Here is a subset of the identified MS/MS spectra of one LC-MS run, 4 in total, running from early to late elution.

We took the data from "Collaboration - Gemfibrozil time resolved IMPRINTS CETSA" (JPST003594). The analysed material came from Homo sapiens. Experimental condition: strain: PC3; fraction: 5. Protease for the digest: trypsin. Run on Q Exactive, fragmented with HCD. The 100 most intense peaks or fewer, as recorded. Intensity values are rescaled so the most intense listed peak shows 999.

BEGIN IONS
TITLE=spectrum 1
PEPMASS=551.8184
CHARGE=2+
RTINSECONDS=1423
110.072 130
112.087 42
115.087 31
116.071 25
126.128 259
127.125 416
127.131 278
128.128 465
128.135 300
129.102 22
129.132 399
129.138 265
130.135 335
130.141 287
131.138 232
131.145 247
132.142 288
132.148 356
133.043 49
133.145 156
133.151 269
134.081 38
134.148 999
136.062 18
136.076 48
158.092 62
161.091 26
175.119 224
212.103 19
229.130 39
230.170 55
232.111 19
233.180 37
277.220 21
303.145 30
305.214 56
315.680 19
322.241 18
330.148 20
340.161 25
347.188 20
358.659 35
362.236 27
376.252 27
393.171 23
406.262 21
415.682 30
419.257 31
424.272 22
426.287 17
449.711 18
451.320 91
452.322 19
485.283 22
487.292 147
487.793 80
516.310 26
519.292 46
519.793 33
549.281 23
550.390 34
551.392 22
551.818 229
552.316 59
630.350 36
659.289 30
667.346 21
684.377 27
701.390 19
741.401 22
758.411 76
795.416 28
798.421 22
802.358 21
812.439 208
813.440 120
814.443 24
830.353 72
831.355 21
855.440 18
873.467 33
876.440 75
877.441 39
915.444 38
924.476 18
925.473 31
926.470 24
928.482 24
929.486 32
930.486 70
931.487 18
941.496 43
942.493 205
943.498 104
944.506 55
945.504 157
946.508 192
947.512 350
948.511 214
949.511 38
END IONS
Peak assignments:
175.119: y_1
684.377: y_8
741.401: y_9
362.236: b_1
419.257: b_2
516.310: b_3
630.350: b_5
701.390: b_6
758.411: b_7
158.092: y_1-17
229.130: y_2-17
667.346: y_8-17
551.818: precursor^2+
112.087: imm R-17
305.214: cleaved tag
126.128: tag reporter
127.125: tag reporter
127.131: tag reporter
128.128: tag reporter
128.135: tag reporter
129.132: tag reporter
129.138: tag reporter
130.135: tag reporter
130.141: tag reporter
131.138: tag reporter
131.145: tag reporter
132.142: tag reporter
132.148: tag reporter
133.145: tag reporter
133.151: tag reporter
134.148: tag reporter
552.316: precursor^2+ isotope
Putative IDs:
  (tmtpro)-GGPGGAGVAR (0.99)

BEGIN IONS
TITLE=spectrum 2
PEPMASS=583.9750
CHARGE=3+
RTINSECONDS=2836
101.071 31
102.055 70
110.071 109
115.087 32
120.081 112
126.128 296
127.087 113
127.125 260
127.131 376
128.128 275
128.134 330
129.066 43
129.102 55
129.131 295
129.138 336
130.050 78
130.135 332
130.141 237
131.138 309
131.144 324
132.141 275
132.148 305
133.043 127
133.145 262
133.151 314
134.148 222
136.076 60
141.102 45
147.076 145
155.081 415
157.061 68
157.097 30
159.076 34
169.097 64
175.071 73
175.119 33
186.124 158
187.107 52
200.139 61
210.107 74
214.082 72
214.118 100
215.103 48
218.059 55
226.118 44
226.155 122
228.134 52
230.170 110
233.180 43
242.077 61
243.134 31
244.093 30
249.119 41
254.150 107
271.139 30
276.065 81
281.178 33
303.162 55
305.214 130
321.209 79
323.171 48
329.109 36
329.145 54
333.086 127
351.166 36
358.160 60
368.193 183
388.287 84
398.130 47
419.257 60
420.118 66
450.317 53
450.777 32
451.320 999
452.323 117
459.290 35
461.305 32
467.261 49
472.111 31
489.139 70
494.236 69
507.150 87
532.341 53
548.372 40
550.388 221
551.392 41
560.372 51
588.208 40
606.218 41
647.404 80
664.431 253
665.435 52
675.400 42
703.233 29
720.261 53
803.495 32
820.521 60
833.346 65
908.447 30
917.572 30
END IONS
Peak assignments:
451.320: y_1
550.388: y_2
664.431: y_3
820.521: y_5
917.572: y_6
459.290: y_6^2+
175.071: b_2
507.150: b_5
606.218: b_6
720.261: b_7
833.346: b_8
647.404: y_3-17
803.495: y_5-17
450.777: y_6-17^2+
157.061: b_2-18
214.082: b_3-18
489.139: b_5-18
588.208: b_6-18
703.233: b_7-17
147.076: a_2
254.150: int. PGV
271.139: int. GVN
329.145: int. DVN
333.086: int. GC(cam)D
368.193: int. PGVN
420.118: int. SGC(cam)D
467.261: int. PGVNV
133.043: imm C(cam)
305.214: cleaved tag
126.128: tag reporter
127.125: tag reporter
127.131: tag reporter
128.128: tag reporter
128.134: tag reporter
129.131: tag reporter
129.138: tag reporter
130.135: tag reporter
130.141: tag reporter
131.138: tag reporter
131.144: tag reporter
132.141: tag reporter
132.148: tag reporter
133.145: tag reporter
133.151: tag reporter
134.148: tag reporter
452.323: y_1 isotope
551.392: y_2 isotope
665.435: y_3 isotope
Putative IDs:
  SSGC(cam)DVNLPGVNVK(tmtpro) (0.99)

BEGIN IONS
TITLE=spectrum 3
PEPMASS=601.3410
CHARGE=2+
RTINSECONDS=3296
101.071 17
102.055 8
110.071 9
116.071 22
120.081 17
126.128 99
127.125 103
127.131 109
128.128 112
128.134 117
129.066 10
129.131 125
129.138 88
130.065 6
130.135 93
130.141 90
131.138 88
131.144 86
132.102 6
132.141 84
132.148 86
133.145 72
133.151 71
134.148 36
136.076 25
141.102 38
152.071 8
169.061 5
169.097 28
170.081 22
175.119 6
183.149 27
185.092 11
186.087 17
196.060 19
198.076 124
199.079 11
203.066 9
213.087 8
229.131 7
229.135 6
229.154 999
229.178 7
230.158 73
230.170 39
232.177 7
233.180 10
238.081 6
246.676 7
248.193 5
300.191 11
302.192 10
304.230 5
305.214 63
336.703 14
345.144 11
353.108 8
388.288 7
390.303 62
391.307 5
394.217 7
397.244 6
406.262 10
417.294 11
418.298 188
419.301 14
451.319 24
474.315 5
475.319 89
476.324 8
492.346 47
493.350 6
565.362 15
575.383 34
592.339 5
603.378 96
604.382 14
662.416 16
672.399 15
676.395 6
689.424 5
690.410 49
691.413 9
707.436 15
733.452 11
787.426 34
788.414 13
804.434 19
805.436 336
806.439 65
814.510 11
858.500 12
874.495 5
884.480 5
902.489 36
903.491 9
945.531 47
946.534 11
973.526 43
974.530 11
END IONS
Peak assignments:
229.154: y_2
300.191: y_3
397.244: y_4
418.298: b_1
475.319: b_2
603.378: b_3
690.410: b_4
805.436: b_5
902.489: b_6
973.526: b_7
672.399: b_4-18
787.426: b_5-18
788.414: b_5-17
884.480: b_6-18
390.303: a_1
575.383: a_3
662.416: a_4
874.495: a_6
945.531: a_7
592.339: precursor-18^2+
141.102: int. PA-28
169.097: int. PA
185.092: int. DP-28
186.087: int. GQ
203.066: int. SD
213.087: int. DP
101.071: imm Q
305.214: cleaved tag
126.128: tag reporter
127.125: tag reporter
127.131: tag reporter
128.128: tag reporter
128.134: tag reporter
129.131: tag reporter
129.138: tag reporter
130.135: tag reporter
130.141: tag reporter
131.138: tag reporter
131.144: tag reporter
132.141: tag reporter
132.148: tag reporter
133.145: tag reporter
133.151: tag reporter
134.148: tag reporter
230.158: y_2 isotope
391.307: a_1 isotope
419.301: b_1 isotope
476.324: b_2 isotope
604.382: b_3 isotope
691.413: b_4 isotope
806.439: b_5 isotope
903.491: b_6 isotope
946.534: a_7 isotope
974.530: b_7 isotope
Putative IDs:
  (tmtpro)-LGQSDPAPL (0.99)

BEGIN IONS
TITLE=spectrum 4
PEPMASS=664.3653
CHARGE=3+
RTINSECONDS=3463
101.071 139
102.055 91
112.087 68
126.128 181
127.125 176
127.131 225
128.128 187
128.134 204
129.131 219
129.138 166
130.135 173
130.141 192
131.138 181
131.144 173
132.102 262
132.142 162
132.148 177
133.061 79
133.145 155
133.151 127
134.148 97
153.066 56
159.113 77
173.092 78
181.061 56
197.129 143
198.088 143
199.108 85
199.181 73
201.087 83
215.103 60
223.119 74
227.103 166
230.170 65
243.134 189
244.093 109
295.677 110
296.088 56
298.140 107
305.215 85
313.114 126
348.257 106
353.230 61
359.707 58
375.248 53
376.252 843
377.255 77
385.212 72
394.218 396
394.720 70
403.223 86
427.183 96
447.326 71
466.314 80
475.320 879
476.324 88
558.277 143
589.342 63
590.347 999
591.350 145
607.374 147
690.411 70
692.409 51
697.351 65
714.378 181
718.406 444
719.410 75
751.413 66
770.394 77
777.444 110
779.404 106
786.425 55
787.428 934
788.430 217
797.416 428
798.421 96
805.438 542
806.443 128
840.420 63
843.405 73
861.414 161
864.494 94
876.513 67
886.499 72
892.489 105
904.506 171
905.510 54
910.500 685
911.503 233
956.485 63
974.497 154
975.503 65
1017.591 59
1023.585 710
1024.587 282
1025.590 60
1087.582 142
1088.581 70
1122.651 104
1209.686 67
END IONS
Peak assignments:
558.277: y_5
714.378: y_6
861.414: y_7
974.497: y_8
1087.582: y_9
376.252: b_1
475.320: b_2
590.347: b_3
718.406: b_4
805.438: b_5
904.506: b_6
1017.591: b_7
243.134: y_2-18
697.351: y_6-17
797.416: y_7-64
843.405: y_7-18
910.500: y_8-64
956.485: y_8-18
1023.585: y_9-64
1122.651: y_10-64
1209.686: y_11-64
787.428: b_5-18
886.499: b_6-18
348.257: a_1
447.326: a_2
690.411: a_4
777.444: a_5
876.513: a_6
173.092: int. EA-28
199.108: int. PE-28
201.087: int. EA
215.103: int. VD
227.103: int. PE
244.093: int. DQ
298.140: int. PEA
427.183: int. PEAE
101.071: imm Q
102.055: imm E
112.087: imm R-17
305.215: cleaved tag
126.128: tag reporter
127.125: tag reporter
127.131: tag reporter
128.128: tag reporter
128.134: tag reporter
129.131: tag reporter
129.138: tag reporter
130.135: tag reporter
130.141: tag reporter
131.138: tag reporter
131.144: tag reporter
132.142: tag reporter
132.148: tag reporter
133.145: tag reporter
133.151: tag reporter
134.148: tag reporter
377.255: b_1 isotope
476.324: b_2 isotope
591.350: b_3 isotope
719.410: b_4 isotope
788.430: b_5-18 isotope
798.421: y_7-64 isotope
806.443: b_5 isotope
905.510: b_6 isotope
911.503: y_8-64 isotope
975.503: y_8 isotope
1024.587: y_9-64 isotope
1025.590: y_9-64 2nd isotope
1088.581: y_9 isotope
Putative IDs:
  (tmtpro)-AVDQSVLLM(ox)RPEAEL (0.99)